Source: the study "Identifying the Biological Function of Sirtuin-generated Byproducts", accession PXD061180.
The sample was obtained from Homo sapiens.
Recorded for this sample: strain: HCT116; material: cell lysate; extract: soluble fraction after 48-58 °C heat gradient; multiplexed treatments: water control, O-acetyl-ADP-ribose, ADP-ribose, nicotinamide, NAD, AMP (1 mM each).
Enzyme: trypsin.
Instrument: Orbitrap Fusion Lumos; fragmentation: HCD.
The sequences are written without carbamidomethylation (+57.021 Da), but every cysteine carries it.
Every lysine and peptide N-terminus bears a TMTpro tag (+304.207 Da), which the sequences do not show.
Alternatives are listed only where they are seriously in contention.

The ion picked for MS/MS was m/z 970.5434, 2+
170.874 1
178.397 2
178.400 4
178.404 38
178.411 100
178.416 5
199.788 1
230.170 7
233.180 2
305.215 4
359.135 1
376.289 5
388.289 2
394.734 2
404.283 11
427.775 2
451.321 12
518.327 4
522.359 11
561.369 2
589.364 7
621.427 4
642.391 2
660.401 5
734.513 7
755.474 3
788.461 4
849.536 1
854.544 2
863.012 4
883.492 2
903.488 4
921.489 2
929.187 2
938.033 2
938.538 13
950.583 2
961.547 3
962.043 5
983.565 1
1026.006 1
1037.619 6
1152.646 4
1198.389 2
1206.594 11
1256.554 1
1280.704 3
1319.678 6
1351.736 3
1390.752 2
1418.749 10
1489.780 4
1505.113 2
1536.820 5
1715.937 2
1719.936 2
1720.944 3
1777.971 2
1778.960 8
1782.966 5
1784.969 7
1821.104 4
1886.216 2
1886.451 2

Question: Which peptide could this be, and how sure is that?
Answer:
  VNAAQDSTDLVAK: probable

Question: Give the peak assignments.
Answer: y1 (451.321) | y2 (522.359) | y3 (621.427) | y4 (734.513) | y5 (849.536) | y6 (950.583) | y7 (1037.619) | y8 (1152.646) | y9 (1280.704) | y10 (1351.736) | y12 (1536.820) | b1 (404.283) | b2 (518.327) | b3 (589.364) | b4 (660.401) | b5 (788.461) | b6 (903.488) | b9 (1206.594) | b10 (1319.678) | b11 (1418.749) | b12 (1489.780) | b4-H2O (642.391) | a1 (376.289) | a3 (561.369) | a11 (1390.752) | prec-H2O++ (961.547) | prec-NH3++ (962.043) | tag ion (305.215)